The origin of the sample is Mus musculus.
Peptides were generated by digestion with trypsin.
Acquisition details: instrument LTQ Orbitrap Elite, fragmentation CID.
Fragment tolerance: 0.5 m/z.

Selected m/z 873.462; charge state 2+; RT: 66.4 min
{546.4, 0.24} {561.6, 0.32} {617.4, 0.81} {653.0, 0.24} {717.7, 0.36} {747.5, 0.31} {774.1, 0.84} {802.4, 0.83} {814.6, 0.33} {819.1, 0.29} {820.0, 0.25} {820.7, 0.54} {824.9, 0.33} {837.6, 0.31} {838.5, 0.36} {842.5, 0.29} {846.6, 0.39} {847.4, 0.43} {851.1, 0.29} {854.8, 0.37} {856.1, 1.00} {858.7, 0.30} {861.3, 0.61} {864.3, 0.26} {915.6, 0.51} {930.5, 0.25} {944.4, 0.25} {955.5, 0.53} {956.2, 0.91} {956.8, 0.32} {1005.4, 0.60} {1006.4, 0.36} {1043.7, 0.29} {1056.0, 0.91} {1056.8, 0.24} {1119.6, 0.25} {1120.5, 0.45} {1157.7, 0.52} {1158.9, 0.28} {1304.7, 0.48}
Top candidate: AQLEFNQIK[+57.0215]AEIER (90%)
Formula: C76H124N22O25; Theoretical neutral mass: 1744.9108 Da; Bond coverage: 8 of 13; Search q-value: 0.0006; Stretches of unproven order: A1-Q2, L3-E4, E11-R14
Labelled peaks:
774.1,y12^2
802.4,y6
617.4,y5
1157.7,y9
915.6,y7
1304.7,y10
1043.7,y8
864.3,parent-H2O^2
944.4,b8
546.4,y4
653.0,y10^2